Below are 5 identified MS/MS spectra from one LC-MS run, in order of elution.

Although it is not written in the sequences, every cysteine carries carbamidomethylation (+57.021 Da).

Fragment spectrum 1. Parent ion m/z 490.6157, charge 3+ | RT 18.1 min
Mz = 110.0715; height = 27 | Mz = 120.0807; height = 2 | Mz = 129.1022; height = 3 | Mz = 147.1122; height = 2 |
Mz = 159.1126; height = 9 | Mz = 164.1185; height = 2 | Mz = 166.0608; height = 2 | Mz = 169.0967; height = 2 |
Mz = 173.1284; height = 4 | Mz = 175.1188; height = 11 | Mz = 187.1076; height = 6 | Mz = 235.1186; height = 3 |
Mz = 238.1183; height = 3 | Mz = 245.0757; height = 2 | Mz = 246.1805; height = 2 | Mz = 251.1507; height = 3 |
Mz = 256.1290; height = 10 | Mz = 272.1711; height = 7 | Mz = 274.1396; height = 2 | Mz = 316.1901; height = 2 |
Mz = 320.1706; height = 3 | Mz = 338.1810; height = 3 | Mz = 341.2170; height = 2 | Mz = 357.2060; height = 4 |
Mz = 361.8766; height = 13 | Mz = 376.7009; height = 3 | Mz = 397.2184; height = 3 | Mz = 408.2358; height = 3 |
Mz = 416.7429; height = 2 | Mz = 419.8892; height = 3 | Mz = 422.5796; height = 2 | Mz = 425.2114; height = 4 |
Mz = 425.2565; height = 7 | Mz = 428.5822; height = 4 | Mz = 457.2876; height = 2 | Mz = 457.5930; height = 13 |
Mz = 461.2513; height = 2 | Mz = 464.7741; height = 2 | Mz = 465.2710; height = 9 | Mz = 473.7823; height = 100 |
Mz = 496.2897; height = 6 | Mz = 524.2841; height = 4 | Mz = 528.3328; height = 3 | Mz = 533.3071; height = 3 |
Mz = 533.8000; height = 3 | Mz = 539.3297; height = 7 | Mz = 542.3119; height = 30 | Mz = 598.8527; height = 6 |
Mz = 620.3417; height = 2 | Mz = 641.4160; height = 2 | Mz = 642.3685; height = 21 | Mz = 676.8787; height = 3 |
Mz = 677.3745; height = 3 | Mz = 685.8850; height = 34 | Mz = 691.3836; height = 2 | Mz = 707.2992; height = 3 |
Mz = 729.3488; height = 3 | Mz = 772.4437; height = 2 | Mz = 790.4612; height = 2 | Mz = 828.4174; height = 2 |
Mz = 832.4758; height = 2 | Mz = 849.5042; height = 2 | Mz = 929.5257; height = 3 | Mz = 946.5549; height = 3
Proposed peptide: VSSIHPPGRPPAVR - 99%
Precursor error: -0.7 ppm; Neutral mass: 1468.825 Da
Annotated peaks: Imm-H = 110.0715; a2+ = 159.1126; b2-H2O+ = 169.0967; y1+ = 175.1188; b2+ = 187.1076; HP internal = 235.1186; IH internal = 251.1507; b3-H2O+ = 256.1290; b3+ = 274.1396; SIH-H2O internal = 320.1706; SIH internal = 338.1810; PPGR internal = 408.2358; y8-NH3++ = 416.7429; SSIH internal = 425.2114; y8++ = 425.2565; y12+++ = 428.5822; y13+++ = 457.5930; y9-NH3++ = 465.2710; y9++ = 473.7823; a5+ = 496.2897; b5+ = 524.2841; y10-NH3++ = 533.8000; y5+ = 539.3297; y10++ = 542.3119; y11++ = 598.8527; y12++ = 642.3685; y13-H2O++ = 676.8787; y13-NH3++ = 677.3745; y13++ = 685.8850; y8-NH3+ = 832.4758; y8+ = 849.5042; y9-NH3+ = 929.5257; y9+ = 946.5549

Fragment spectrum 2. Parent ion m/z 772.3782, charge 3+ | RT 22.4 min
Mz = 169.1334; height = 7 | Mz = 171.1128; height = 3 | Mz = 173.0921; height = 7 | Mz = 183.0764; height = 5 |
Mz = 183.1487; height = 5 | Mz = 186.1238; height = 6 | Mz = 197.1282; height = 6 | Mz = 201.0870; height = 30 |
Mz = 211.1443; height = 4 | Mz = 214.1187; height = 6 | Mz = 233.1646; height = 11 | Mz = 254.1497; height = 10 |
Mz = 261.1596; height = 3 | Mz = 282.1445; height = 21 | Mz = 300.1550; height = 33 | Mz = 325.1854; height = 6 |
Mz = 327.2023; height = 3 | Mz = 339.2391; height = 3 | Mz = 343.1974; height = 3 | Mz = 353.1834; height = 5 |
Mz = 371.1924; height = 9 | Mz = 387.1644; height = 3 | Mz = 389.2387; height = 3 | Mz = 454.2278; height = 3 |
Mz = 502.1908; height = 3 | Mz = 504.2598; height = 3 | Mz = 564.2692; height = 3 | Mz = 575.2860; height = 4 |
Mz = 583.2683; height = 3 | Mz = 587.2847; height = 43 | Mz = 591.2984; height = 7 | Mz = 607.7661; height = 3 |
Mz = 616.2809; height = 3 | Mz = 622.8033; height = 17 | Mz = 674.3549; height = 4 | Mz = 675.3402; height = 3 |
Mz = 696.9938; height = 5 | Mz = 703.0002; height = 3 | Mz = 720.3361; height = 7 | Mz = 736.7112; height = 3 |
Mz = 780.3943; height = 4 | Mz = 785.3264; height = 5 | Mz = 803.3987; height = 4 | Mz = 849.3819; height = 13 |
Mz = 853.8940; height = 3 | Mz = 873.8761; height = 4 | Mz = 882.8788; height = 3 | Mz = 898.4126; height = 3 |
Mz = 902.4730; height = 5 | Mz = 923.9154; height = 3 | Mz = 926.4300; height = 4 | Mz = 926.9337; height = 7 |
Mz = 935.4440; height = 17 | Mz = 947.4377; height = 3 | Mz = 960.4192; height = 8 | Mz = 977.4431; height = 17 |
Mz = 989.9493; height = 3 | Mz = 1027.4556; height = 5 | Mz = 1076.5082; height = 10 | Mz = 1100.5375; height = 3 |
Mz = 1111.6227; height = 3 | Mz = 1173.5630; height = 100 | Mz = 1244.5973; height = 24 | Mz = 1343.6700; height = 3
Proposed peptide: [Acetyl]-ETDQKKEAVAPVQEESDLEK - 98%
Precursor error: -2.1 ppm; Neutral mass: 2314.113 Da
Annotated peaks: PV-CO internal = 169.1334; AV internal = 171.1128; EA-CO internal = 173.0921; EA-H2O internal = 183.0764; PV internal = 197.1282; EA internal = 201.0870; EAV-H2O internal = 282.1445; EAV internal = 300.1550; PVQ internal = 325.1854; EAVA internal = 371.1924; y3+ = 389.2387; PVQE internal = 454.2278; PVQEE internal = 583.2683; y10++ = 587.2847; y5+ = 591.2984; y11++ = 622.8033; y6+ = 720.3361; y7+ = 849.3819; y8-NH3+ = 960.4192; y8+ = 977.4431; y9+ = 1076.5082; y10+ = 1173.5630; y11+ = 1244.5973; y12+ = 1343.6700

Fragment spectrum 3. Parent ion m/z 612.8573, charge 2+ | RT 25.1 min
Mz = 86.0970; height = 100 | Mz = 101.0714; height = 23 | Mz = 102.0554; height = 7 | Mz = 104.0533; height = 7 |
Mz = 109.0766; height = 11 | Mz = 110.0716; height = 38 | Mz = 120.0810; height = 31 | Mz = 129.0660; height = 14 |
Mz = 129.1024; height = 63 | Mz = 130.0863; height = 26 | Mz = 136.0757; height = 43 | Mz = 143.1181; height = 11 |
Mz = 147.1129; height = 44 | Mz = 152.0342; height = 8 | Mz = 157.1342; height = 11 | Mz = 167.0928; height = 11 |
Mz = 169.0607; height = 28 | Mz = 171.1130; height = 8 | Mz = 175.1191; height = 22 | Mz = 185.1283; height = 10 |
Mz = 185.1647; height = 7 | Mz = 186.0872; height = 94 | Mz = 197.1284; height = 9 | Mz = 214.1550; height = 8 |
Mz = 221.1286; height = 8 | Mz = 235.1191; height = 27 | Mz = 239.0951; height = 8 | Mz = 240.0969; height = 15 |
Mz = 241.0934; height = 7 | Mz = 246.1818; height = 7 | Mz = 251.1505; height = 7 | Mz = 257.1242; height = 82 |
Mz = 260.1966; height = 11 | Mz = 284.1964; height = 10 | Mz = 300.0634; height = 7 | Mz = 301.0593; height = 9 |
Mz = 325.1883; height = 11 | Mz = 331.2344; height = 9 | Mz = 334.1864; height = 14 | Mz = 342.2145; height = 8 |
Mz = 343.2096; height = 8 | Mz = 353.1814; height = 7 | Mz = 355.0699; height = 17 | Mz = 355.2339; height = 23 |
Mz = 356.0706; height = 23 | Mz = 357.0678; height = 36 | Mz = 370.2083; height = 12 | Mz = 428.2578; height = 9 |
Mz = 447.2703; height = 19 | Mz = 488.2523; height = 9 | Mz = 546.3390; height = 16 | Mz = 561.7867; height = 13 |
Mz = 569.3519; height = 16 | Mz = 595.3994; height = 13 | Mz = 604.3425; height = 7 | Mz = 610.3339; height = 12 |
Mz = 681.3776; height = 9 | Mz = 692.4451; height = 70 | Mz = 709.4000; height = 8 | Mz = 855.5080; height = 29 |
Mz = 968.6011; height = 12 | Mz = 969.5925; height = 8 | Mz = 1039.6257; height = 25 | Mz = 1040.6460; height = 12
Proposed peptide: GQALYPHVLVK - 99%
Precursor error: -2.1 ppm; Neutral mass: 1223.700 Da
Annotated peaks: Imm-L/I = 86.0970; Imm-Q = 101.0714; Imm-H = 110.0716; y1-H2O+ = 129.1024; y1-NH3+ = 130.0863; Imm-Y = 136.0757; y1+ = 147.1129; AL-CO internal = 157.1342; b2-NH3+ = 169.0607; AL internal = 185.1283; b2+ = 186.0872; PH internal = 235.1191; b3-NH3+ = 240.0969; y2+ = 246.1818; b3+ = 257.1242; PHV internal = 334.1864; a4+ = 342.2145; b4-NH3+ = 353.1814; b4+ = 370.2083; y7++ = 428.2578; PHVL internal = 447.2703; PHVLV internal = 546.3390; parent-NH3++ = 604.3425; y6+ = 692.4451; y7+ = 855.5080; y8+ = 968.6011; y9+ = 1039.6257

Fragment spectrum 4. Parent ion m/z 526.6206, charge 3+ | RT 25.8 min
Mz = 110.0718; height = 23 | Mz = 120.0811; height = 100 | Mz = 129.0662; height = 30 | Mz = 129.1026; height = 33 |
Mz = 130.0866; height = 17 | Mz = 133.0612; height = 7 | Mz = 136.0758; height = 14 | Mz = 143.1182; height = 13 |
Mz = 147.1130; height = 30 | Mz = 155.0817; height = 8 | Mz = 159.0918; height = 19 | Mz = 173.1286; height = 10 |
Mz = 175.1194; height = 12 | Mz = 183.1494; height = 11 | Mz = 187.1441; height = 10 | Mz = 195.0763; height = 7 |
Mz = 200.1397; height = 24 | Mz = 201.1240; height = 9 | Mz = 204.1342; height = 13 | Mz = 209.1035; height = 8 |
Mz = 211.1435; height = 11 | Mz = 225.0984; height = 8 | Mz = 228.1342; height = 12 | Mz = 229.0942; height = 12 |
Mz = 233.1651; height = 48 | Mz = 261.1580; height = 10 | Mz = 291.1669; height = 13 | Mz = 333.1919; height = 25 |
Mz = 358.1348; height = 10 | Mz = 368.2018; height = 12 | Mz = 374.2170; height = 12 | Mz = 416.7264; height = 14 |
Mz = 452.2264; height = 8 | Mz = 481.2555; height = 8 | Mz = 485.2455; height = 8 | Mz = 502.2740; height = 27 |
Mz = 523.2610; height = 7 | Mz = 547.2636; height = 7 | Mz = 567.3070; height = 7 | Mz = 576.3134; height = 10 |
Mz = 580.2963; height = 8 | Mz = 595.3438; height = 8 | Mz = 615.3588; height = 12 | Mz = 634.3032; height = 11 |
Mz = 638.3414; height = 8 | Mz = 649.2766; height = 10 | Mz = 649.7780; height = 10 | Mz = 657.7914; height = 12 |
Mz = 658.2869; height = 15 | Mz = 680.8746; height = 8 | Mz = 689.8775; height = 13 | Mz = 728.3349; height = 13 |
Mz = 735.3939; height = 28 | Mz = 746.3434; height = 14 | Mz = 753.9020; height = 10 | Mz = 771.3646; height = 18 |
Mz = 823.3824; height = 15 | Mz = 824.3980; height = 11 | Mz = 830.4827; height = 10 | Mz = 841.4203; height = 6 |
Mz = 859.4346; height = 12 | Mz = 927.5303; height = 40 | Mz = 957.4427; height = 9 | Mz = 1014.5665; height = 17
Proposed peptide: AGAGVAHSPPSTLVWK - 99%
Precursor error: +2.4 ppm; Neutral mass: 1576.840 Da
Annotated peaks: Imm-H = 110.0718; b2+ = 129.0662; y1-H2O+ = 129.1026; y1-NH3+ = 130.0866; y1+ = 147.1130; Imm-W = 159.0918; AGV internal = 228.1342; y2+ = 333.1919; y10-H2O++ = 567.3070; y10++ = 576.3134; PPSTLV internal = 595.3438; y13-H2O++ = 680.8746; y13++ = 689.8775; y15++ = 753.9020; y7+ = 830.4827; y8+ = 927.5303; y9+ = 1014.5665

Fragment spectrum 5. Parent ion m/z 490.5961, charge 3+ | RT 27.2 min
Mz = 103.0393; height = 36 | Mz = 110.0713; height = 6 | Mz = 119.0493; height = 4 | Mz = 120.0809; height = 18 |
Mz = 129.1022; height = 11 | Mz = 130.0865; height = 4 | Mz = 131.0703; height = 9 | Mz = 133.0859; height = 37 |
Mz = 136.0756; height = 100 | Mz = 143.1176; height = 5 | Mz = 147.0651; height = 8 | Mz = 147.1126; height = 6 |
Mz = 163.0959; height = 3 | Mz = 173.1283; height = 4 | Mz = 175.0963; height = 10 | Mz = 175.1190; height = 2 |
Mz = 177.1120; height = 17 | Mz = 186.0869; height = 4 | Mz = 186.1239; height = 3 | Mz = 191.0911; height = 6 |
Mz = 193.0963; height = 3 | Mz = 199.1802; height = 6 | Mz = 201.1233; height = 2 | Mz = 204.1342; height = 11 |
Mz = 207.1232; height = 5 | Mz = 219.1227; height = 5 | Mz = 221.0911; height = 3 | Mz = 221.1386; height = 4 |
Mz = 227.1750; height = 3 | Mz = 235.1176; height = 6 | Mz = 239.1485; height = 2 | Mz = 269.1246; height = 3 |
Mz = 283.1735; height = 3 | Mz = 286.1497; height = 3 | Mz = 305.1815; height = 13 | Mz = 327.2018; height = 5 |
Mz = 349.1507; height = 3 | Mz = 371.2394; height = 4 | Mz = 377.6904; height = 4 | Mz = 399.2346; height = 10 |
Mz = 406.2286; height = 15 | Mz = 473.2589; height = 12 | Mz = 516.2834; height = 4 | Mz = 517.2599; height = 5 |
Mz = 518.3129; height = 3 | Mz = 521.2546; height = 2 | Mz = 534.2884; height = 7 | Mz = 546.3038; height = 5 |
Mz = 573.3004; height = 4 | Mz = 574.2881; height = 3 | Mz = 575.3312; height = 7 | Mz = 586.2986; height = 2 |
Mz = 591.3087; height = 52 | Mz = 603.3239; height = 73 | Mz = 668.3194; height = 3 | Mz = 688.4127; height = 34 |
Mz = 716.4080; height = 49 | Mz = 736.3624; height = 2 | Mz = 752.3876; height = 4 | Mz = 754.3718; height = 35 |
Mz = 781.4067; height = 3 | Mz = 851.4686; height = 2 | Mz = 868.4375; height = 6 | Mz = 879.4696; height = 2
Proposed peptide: REIFGLYGQTTGK - 99%
Precursor error: -0.7 ppm; Neutral mass: 1468.766 Da
Annotated peaks: Imm-F = 120.0809; y1-H2O+ = 129.1022; y1-NH3+ = 130.0865; Imm-Y = 136.0756; y1+ = 147.1126; GQ internal = 186.0869; y2-H2O+ = 186.1239; YG-CO internal = 193.0963; y2+ = 204.1342; YG internal = 221.0911; b2-NH3+ = 269.1246; b2+ = 286.1497; y3+ = 305.1815; YGQ internal = 349.1507; a3+ = 371.2394; y7++ = 377.6904; b3+ = 399.2346; y4+ = 406.2286; y5-NH3+ = 517.2599; y5+ = 534.2884; b4+ = 546.3038; y6-H2O+ = 573.3004; y6-NH3+ = 574.2881; a5+ = 575.3312; b5-NH3+ = 586.2986; y6+ = 591.3087; b5+ = 603.3239; a6+ = 688.4127; b6+ = 716.4080; y7-H2O+ = 736.3624; y7+ = 754.3718; b7+ = 879.4696

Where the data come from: Material from Homo sapiens was analysed. The sample: run type: fraction series; strain: Hep3B; material: cells; health: hepatocellular carcinoma; method: Q Exactive, data-dependent LC-MS/MS; fraction: fraction 9. Dissociation method: HCD.